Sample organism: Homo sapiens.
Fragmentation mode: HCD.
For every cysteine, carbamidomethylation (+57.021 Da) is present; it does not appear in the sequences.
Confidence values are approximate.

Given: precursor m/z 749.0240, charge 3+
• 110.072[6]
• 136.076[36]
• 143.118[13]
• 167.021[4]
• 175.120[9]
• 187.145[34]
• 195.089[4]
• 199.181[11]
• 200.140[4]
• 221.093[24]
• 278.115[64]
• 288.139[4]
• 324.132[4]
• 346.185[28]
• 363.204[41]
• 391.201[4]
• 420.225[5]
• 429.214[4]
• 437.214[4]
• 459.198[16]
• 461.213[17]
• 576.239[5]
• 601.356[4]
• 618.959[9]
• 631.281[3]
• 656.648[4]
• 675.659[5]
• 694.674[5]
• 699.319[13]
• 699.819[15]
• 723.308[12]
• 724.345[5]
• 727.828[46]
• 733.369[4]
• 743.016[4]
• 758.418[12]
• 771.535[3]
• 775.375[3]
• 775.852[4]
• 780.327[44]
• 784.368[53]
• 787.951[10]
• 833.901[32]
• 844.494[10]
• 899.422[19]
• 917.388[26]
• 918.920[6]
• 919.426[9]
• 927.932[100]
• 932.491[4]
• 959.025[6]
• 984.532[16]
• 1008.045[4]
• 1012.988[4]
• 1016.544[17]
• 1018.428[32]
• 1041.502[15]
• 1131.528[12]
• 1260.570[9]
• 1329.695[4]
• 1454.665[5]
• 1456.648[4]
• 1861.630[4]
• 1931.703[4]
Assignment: YGGIGMVIGHEITHGFDDNGR
Confidence: 99%
Monoisotopic mass: 2244.0382 Da; Bond coverage: 19 of 20; Taxon: Homo sapiens; Residues whose order the peaks leave open: N19-G20
Peak assignments: y17++ (927.932) | b3+ (278.115) | y14++ (784.368) | y13++ (727.828) | y7+ (780.327) | a4+ (363.204) | imm Y (136.076) | y15++ (833.901) | y9+ (1018.428) | y3+ (346.185) | y8+ (917.388) | b2+ (221.093) | y16++ (899.422) | y4+ (461.213) | y8++ (459.198) | y20++ (1041.502) | y12++ 13C (699.819) | y12++ (699.319) | y10+ (1131.528) | y6+ (723.308) | y17-NH3++ (919.426) | y1+ (175.120) | y11+ (1260.570) | imm H (110.072) | y17-H2O++ (918.920) | y13+ (1454.665) | y5+ (576.239) | y19+++ (675.659) | internal-GMV (288.139) | y19++ (1012.988) | internal-GH (195.089) | internal-GHE (324.132) | b14++ (733.369) | internal-IGHE (437.214) | precursor-H2O+++ (743.016) | y14-NH3++ (775.852) | b4+ (391.201) | y14-H2O++ (775.375)